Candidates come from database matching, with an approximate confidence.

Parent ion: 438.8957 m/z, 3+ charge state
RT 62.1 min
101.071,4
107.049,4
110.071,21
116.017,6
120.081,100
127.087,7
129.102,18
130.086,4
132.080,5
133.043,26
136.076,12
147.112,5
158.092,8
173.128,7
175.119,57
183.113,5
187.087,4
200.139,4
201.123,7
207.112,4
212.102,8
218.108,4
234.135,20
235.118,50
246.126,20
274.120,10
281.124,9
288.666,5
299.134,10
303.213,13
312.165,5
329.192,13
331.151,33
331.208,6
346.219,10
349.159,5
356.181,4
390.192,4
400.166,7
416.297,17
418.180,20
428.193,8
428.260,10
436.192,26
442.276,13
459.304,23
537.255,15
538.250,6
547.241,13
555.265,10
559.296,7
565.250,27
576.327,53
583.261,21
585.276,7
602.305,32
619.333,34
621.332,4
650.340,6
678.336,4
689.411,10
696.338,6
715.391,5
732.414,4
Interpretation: HPNSFIC(+57.02)LK(+43.01)R [highly likely, 90%]
PTMs: carbamidomethylation on C7 and carbamylation on K9; Elemental formula: C57H91N19O15S; Share of listed intensity explained: 65%; Cleavages seen: 8 of 9; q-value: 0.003; Protein: Mimecan (OGN, P20774); Neutral mass: 1313.665 Da
Peak annotations: imm(F) 120.081, y1 175.119, b2 235.118, y4 619.333, b3-H2O 331.151, y4-NH3 602.305, b5-H2O 565.250, b4 436.192, imm(C(cam)) 133.043, y3 459.304, b5 583.261, imm(H) 110.071, b4-H2O 418.180, IC(+57.02)-CO internal 246.126, y2-NH3 329.192, y3-NH3 442.276, IC(+57.02) internal 274.120, y2 346.219, a5 555.265, PNS internal 299.134, PNS-H2O internal 281.124, y1-NH3 158.092, PN internal 212.102, b6 696.338, y5-NH3 715.391, b3 349.159, y5 732.414, b6-H2O 678.336

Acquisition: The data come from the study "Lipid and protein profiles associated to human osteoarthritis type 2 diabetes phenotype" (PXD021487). The sample was prepared from Homo sapiens. Human articular cartilage from osteoarthritis patients with or without type 2 diabetes was profiled to find protein (and lipid) differences linked to the metabolic osteoarthritis/diabetes phenotype. The proteomic part uses label-free shotgun LC-MS/MS of cartilage digests. Recorded for this sample: material: cartilage tissue; clinical group: osteoarthritis; extract: tryptic peptide digest. The protease here was trypsin. The spectra come from Q Exactive, and fragmentation was by HCD.